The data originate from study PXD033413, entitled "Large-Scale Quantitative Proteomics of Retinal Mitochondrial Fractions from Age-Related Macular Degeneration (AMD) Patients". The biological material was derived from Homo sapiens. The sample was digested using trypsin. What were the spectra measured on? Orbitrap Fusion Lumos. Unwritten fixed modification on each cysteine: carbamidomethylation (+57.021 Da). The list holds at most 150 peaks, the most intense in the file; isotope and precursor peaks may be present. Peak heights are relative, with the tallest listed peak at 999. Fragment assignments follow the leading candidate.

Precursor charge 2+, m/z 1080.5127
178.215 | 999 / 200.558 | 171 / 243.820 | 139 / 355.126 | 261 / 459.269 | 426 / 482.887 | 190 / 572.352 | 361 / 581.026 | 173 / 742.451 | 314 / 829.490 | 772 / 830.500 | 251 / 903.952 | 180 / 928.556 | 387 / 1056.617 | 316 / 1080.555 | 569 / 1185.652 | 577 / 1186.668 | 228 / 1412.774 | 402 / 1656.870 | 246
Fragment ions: y4 = 459.269; y5 = 572.352; y7 = 742.451; y8 = 829.490; y9 = 928.556; y10 = 1056.617; y11 = 1185.652; y13 = 1412.774; y15 = 1656.870; b3-18 = 355.126; y8 M+1 = 830.500
Best candidate: ENEMDENLEQVSGIIGNLR
Match confidence: 0.99
Modifications: none
Elemental formula: C88H146N26O35S
Calculated monoisotopic mass: 2159.0165 Da
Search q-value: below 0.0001
From protein: Synaptosomal-associated protein 25 (SNAP25, P60880)
Position in protein: 143-161
Observed mass: 2159.011 Da
Stretches of unproven order: E1-M4, D5-E6, N7-L8, G13-I14, G16-R19